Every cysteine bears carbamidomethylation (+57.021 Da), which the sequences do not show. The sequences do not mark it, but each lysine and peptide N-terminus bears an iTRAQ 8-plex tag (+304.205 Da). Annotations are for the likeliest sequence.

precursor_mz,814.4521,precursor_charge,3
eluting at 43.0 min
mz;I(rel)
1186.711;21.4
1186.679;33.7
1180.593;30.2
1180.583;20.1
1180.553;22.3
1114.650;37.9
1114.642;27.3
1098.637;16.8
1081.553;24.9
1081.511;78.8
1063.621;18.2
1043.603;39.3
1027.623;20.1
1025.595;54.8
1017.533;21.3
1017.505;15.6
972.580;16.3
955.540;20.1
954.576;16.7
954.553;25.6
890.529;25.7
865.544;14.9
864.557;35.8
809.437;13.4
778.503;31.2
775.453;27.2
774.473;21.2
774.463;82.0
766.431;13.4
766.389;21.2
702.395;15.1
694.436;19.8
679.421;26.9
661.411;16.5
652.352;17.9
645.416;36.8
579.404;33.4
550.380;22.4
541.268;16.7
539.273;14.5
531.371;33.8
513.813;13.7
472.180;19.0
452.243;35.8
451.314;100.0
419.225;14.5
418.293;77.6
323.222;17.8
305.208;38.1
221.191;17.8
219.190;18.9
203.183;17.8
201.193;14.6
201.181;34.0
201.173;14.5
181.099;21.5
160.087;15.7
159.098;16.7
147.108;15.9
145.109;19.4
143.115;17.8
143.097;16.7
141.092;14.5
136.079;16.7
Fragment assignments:
m/z 451.31: y1
m/z 550.38: y2
m/z 679.42: y3
m/z 778.50: y4
m/z 1063.62: y7
m/z 452.24: b1
m/z 539.27: b2
m/z 652.35: b3
m/z 766.39: b4
m/z 1081.51: b7
m/z 1180.58: b8
m/z 661.41: y3-H2O
m/z 1017.51: b7-CH4SO
m/z 305.21: tag ion
Matches: {"M[Oxidation]SINAEDVVVGDLVEVK": "near certain"}
PTMs: oxidation on M1
Molecular formula: C92[13C]14H181N25[15N]2O35S
Calculated mass: 2440.3345 Da
Cleavages seen: 11 of 16
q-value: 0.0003
Protein: Sodium/potassium-transporting ATPase subunit alpha-1 (Atp1a1, Q8VDN2)
Order not fixed by the main ion series: A5-D7, G11-L13

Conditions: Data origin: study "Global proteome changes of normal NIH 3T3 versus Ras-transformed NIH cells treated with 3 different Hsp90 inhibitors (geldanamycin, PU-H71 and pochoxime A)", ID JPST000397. Material from Mus musculus was analysed. An isogenic pair of normal and Ras-transformed NIH-3T3 mouse fibroblasts was used to test how three chemically different Hsp90 inhibitors (geldanamycin, PU-H71, pochoxime A) change the proteome, and whether transformed cells are more sensitive. Cells were treated at IC25 doses or with DMSO for 24 h, and the eight conditions were multiplexed with iTRAQ 8-plex in three biological experiments, each fractionated before LC-MS/MS. Experimental condition: material: cultured fibroblast cells; time: 24 h treatment; medium: DMEM with 10% fetal bovine serum; mixed in run: normal NIH-3T3 and Ras-transformed NIH-3T3 cells treated with vehicle (DMSO), geldanamycin, PU-H71 or pochoxime A. Proteolysis was carried out with trypsin. These spectra were measured on TripleTOF 5600.